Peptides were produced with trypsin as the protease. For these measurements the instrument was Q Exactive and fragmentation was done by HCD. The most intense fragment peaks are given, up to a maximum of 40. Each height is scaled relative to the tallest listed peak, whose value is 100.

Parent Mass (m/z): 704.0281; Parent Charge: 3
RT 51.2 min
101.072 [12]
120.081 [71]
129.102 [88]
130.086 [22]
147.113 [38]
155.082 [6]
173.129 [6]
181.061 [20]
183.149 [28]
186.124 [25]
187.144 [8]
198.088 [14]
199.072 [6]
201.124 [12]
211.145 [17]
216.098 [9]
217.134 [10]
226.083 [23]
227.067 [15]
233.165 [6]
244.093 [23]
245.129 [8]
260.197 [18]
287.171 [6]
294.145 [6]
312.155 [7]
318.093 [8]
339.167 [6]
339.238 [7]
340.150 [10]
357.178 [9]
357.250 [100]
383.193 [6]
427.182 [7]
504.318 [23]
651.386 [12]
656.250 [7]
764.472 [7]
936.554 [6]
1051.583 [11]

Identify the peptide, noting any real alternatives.
QDLSDDTGKVDATLFFPLK
Confidence: secure, 99%

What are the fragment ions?
147.11: y1, 260.20: y2, 357.25: y3, 504.32: y4, 651.39: y5, 764.47: y6, 936.55: y8, 1051.58: y9, 244.09: b2, 357.18: b3, 129.10: y1-H2O, 130.09: y1-NH3, 339.24: y3-H2O, 226.08: b2-H2O, 227.07: b2-NH3, 339.17: b3-H2O, 340.15: b3-NH3, 427.18: b4-NH3, 656.25: b6-H2O, 101.07: a1, 216.10: a2, 173.13: int. LS-CO, 183.15: int. PL-CO, 186.12: int. GK, 201.12: int. LS, 211.15: int. PL, 217.13: int. FP-CO, 245.13: int. FP, 287.17: int. TGK, 318.09: int. SDD, 120.08: imm. F